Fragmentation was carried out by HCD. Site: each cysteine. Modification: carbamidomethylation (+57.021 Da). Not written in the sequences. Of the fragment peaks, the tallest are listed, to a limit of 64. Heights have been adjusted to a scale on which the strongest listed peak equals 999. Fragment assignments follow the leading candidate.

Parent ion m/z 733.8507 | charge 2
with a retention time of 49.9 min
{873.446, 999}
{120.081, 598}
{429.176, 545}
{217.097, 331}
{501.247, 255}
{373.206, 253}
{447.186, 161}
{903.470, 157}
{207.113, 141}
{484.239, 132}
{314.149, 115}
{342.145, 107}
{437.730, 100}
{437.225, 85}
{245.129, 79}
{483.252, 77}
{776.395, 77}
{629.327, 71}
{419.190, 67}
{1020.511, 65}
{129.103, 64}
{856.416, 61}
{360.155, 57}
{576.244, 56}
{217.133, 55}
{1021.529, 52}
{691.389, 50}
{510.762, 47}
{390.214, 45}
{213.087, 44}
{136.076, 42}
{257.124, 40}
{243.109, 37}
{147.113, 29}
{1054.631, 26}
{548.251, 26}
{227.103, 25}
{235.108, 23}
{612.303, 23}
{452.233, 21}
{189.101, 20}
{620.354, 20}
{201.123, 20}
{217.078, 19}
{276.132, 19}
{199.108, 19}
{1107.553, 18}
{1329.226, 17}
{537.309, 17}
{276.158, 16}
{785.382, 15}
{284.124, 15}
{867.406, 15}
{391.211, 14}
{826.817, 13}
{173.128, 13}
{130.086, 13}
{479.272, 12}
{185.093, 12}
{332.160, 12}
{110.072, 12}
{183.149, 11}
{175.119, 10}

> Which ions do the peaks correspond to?
y1 +K = 147.11, y2 +E = 276.16, y3 +P = 373.21, y5 +QQ = 629.33, y6 +F = 776.40, y7 +P = 873.45, y7++ = 437.23, y8 +F = 1020.51, y8++ = 510.76, y9 +S = 1107.55, b2 +(pyro)-QT = 213.09, b3 +F = 360.16, b4 +S = 447.19, y1-H2O = 129.10, y1-NH3 = 130.09, y4-H2O = 483.25, y4-NH3 = 484.24, y5-NH3 = 612.30, y7-NH3 = 856.42, b3-H2O = 342.15, b4-H2O = 429.18, b5-H2O = 576.24, a2 = 185.09, a3 = 332.16, a4 = 419.19, int PE-CO = 199.11, int FS-CO = 207.11, int FS-H2O = 217.10, int FP-CO = 217.13, int PE = 227.10, int FS = 235.11, int FP = 245.13, int QQ = 257.12, int FQ = 276.13, int PFQQ = 501.25, imm(F) = 120.08

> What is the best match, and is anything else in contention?
(pyro)-QTFSFPFQQPEK, 0.99

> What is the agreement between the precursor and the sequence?
Calc. m/z 733.8512, error -0.6 ppm.

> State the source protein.
Meckelin (TMEM67, Q5HYA8), residues 37 to 48.